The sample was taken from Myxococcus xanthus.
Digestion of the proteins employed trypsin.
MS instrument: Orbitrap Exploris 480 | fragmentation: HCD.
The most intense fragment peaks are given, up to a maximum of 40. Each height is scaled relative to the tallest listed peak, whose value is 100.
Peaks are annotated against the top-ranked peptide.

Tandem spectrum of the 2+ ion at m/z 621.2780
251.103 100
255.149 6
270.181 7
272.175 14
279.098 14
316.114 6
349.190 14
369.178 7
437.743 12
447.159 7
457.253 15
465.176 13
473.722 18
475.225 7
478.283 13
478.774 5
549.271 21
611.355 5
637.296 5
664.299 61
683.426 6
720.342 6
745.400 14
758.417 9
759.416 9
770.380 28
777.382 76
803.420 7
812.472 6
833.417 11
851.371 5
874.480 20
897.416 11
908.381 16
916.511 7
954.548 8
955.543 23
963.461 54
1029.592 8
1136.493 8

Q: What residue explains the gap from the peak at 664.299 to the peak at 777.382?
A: A difference of 113.083 is observed; it matches leucine or isoleucine (L/I), residue mass 113.084.

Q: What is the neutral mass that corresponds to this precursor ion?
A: In daltons, 1240.541, from (m/z − 1.00728) × 2.

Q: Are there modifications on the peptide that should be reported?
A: No, none to report.

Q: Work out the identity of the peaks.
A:
m/z 349.190: y(3)
m/z 549.271: y(5)
m/z 664.299: y(6)
m/z 777.382: y(7)
m/z 963.461: y(8)
m/z 279.098: b(2)
m/z 465.176: b(3)
m/z 473.722: y(8)-NH3²⁺
m/z 251.103: a(2)
m/z 316.114: internal DAE

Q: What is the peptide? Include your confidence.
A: DYWLDAEMAK (99%)

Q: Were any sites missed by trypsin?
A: None were missed.